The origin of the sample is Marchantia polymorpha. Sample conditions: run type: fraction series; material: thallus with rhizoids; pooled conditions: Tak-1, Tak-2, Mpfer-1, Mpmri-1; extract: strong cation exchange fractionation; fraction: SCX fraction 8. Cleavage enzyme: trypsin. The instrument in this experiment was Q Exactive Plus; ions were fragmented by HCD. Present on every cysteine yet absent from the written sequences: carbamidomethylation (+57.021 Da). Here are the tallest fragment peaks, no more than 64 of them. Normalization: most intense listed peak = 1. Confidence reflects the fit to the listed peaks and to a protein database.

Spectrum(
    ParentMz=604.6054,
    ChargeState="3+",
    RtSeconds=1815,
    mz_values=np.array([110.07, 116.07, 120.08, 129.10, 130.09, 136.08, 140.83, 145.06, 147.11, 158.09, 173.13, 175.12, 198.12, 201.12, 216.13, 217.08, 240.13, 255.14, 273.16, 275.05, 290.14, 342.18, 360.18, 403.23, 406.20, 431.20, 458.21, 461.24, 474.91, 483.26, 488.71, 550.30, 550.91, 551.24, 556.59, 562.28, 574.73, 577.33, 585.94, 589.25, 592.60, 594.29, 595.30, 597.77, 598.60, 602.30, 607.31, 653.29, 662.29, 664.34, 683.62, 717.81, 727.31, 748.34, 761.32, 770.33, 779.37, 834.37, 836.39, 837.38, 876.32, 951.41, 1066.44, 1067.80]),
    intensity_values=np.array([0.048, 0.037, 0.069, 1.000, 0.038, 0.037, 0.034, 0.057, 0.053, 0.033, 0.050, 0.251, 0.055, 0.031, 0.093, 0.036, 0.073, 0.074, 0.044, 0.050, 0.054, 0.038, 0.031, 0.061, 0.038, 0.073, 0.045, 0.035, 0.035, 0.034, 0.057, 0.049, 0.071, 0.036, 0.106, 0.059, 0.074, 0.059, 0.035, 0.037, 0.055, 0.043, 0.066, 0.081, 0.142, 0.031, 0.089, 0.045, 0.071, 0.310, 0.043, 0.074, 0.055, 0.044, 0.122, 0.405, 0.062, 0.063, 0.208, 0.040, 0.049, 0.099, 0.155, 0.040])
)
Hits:
  GSKSEEKDDGDGGFLDR (0.99)
PTMs: none
Mass error: -1.4 ppm
Share of listed intensity explained: 58%
Bond coverage: 15 of 16
Measured neutral mass: 1810.794 Da
Ion assignments:
  770.33 y14++
  664.34 y6
  175.12 y1
  836.39 y8
  1066.44 y10
  598.60 precursor-H2O+++
  761.32 y14-H2O++
  556.59 y15+++
  951.41 y9
  216.13 int(SK)
  607.31 y5
  597.77 y11++
  717.81 y13-H2O++
  574.73 b11++
  255.14 b3-H2O
  431.20 b8++
  662.29 y12++
  120.08 F immonium
  834.37 y15++
  779.37 y7
  403.23 y3
  488.71 b9++
  145.06 b2
  198.12 int(SK-H2O)
  290.14 y2
  550.30 y4
  653.29 y12-H2O++
  273.16 b3
  342.18 b4-H2O
  589.25 y11-NH3++
  217.08 int(SE)
  158.09 y1-NH3
  360.18 b4